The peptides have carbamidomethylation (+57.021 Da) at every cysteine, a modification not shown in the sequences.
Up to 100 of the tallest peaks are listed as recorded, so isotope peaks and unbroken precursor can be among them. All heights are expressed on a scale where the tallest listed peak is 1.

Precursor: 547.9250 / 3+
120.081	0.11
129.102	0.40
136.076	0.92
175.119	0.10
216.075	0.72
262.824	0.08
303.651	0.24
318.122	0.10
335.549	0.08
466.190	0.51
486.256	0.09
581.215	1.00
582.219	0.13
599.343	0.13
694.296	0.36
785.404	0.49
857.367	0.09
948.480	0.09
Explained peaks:
175.119	y1
466.190	y3
581.215	y4
694.296	y5
857.367	y6
486.256	b4
599.343	b5
785.404	b7
948.480	b8
318.122	y2-NH3
136.076	Y immonium
582.219	y4 M+1
Sequence: KEIDLADYLDMCR (firm)
Elemental formula: C69H112N18O24S2; Theoretical neutral mass: 1640.7538 Da; Intensity explained: 71%; Protein match: Isoleucine--tRNA ligase (ileS, Q8DVD3); Residues: 113-125; Organism: Streptococcus mutans; Measured neutral mass: 1640.753 Da; Order not fixed by the main ion series: K1-D4, A6-D7, M11-C12

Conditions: Sample from Streptococcus mutans serotype C. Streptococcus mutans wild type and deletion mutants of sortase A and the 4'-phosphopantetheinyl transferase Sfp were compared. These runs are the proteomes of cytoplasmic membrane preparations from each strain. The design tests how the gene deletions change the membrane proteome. Recorded for this sample: material: cytoplasmic membrane; medium: Terleckyj defined medium; genotype: sfp deletion. Enzymatic digestion was performed using trypsin. Measured on Q Exactive HF.